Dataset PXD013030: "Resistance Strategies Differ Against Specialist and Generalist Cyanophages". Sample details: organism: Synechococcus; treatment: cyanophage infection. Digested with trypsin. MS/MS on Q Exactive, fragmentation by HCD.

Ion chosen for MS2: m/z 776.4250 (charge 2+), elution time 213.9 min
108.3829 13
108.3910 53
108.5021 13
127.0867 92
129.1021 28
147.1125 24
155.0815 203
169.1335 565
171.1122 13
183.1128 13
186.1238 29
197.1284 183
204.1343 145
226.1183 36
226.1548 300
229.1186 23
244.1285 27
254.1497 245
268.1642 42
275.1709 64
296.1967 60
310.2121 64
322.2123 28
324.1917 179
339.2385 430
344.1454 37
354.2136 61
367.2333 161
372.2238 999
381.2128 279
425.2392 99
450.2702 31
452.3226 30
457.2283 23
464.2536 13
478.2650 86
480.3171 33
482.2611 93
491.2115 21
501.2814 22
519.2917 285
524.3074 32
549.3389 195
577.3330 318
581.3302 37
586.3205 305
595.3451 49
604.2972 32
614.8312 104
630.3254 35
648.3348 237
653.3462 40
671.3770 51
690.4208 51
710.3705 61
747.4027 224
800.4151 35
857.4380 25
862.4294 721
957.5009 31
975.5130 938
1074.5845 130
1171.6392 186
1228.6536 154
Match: [Gln->pyro-Glu]-QVIGPVLDVEFPAGK, probability 99%
Molecular formula: C73H114N16O21 | Calculated mass: 1550.8344 Da | Precursor mass error: +0.6 ppm | Backbone bonds with an ion: 13 of 14
Fragment ions: int GP-CO at 127.09 | y1-H2O at 129.10 | y1 at 147.11 | int GP at 155.08 | int PV-CO at 169.13 | int IG at 171.11 | a2 at 183.11 | y2-H2O at 186.12 | int PV at 197.13 | y2 at 204.13 | int PAG at 226.12 | int LD at 229.12 | int GPV at 254.15 | int IGP at 268.16 | y3 at 275.17 | a3 at 296.20 | int PVL at 310.21 | b3 at 324.19 | int DVE at 344.15 | y4-H2O at 354.21 | int VIGP at 367.23 | y4 at 372.22 | b4 at 381.21 | int PVLD at 425.24 | a5 at 450.27 | int LDVE at 457.23 | b5 at 478.27 | int DVEF at 491.21 | y5 at 519.29 | int PVLDV at 524.31 | a6 at 549.34 | b6 at 577.33 | y11 2+ at 586.32 | y12 2+ at 614.83 | y6-H2O at 630.33 | y6 at 648.33 | int PVLDVE at 653.35 | y13 2+ at 671.38 | b7 at 690.42 | y7 at 747.40 | y8 at 862.43 | y9-H2O at 957.50 | y9 at 975.51 | y10 at 1074.58 | y11 at 1171.64 | y12 at 1228.65